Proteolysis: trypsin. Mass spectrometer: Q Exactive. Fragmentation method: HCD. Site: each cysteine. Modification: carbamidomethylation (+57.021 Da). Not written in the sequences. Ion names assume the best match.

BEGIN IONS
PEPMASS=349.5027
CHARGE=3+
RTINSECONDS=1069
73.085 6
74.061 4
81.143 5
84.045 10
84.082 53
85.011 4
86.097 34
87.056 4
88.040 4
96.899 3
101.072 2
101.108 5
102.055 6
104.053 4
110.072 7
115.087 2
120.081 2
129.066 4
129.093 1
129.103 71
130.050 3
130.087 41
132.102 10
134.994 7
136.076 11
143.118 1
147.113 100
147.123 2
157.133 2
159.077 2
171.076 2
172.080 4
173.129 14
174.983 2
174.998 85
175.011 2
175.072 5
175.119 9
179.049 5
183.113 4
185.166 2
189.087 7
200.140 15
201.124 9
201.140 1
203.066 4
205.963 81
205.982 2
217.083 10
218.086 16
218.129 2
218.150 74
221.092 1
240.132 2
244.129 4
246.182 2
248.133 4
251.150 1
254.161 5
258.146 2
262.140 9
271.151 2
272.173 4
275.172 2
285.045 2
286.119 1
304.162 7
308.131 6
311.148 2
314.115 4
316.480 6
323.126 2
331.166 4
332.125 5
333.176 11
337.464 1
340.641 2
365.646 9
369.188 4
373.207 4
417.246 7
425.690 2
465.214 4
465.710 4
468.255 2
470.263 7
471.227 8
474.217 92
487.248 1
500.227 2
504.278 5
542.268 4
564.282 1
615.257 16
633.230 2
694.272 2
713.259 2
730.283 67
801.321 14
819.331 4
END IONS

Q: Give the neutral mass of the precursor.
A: First m/z − 1.00728, then × 3: 1045.486 Da.

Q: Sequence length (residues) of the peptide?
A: Its length is 9 residues.

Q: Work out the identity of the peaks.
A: 147.11 -> y1 +K, 74.06 -> y1++, 218.15 -> y2 +A, 333.18 -> y3 +D, 694.27 -> y6 +DMD, 425.69 -> y7++ +R, 474.22 -> y8++ +P, 316.48 -> y8+++, 468.26 -> b4, 129.10 -> y1-H2O, 130.09 -> y1-NH3, 200.14 -> y2-H2O, 201.12 -> y2-NH3, 465.21 -> y8-H2O++, 369.19 -> int(PRD), 500.23 -> int(PRDM), 615.26 -> int(PRDMD), 730.28 -> int(PRDMDD), 84.08 -> immonium K-NH3, 88.04 -> immonium D, 101.11 -> immonium K, 104.05 -> immonium M

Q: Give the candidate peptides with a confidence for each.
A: VPRDMDDAK
Estimated confidence: 99%